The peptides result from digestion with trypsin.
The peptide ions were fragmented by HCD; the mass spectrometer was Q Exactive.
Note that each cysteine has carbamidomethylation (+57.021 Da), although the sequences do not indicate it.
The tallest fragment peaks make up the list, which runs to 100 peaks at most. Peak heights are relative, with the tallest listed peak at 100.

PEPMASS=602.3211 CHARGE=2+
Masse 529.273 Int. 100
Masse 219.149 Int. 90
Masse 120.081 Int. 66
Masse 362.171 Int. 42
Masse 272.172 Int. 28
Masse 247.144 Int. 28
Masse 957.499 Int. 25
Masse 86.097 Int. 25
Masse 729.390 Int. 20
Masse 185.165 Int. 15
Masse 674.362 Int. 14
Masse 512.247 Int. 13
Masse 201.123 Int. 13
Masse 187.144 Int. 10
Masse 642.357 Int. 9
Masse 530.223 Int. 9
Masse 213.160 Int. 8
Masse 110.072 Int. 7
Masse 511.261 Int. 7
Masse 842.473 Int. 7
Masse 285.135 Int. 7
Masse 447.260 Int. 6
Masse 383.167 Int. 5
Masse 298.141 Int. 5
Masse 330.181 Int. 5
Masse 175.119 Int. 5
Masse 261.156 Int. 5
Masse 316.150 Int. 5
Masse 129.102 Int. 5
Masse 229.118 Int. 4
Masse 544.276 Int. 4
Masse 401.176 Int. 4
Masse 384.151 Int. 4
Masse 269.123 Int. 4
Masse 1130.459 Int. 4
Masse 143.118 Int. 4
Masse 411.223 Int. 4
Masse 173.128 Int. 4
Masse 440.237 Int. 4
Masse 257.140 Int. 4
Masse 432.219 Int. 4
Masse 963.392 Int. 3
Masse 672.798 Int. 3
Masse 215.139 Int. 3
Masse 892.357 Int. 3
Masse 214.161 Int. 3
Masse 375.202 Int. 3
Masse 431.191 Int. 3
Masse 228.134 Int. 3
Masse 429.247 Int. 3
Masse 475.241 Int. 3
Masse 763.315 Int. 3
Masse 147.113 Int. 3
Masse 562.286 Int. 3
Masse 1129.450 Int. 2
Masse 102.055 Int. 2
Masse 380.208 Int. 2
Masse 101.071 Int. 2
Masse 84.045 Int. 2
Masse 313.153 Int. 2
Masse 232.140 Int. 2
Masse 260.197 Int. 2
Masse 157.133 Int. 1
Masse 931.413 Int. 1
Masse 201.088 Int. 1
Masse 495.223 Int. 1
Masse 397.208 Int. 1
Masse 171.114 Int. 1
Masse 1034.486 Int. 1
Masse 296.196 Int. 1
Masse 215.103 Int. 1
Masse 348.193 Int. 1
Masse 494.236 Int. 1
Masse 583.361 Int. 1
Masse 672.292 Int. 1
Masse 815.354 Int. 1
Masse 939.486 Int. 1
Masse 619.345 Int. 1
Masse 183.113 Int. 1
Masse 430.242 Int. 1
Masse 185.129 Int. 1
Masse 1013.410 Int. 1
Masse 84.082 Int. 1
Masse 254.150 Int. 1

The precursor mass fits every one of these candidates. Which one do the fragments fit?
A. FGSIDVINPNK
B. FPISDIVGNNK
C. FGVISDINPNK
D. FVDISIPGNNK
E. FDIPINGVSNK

The answer is FVDISIPGNNK, option D.

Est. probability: 99%
Identified fragments:
* 147.113 = y1
* 261.156 = y2
* 375.202 = y3
* 432.219 = y4
* 529.273 = y5
* 642.357 = y6
* 729.390 = y7
* 842.473 = y8
* 957.499 = y9
* 247.144 = b2
* 362.171 = b3
* 562.286 = b5
* 129.102 = y1-H2O
* 512.247 = y5-NH3
* 939.486 = y9-H2O
* 544.276 = b5-H2O
* 219.149 = a2
* 173.128 = IS-CO internal
* 183.113 = IS-H2O internal
* 201.123 = IS internal
* 215.103 = VD internal
* 229.118 = DI internal
* 269.123 = PGN internal
* 298.141 = DIS-H2O internal
* 316.150 = DIS internal
* 383.167 = PGNN internal
* 84.082 = Imm-K-NH3
* 86.097 = Imm-L/I
* 120.081 = Imm-F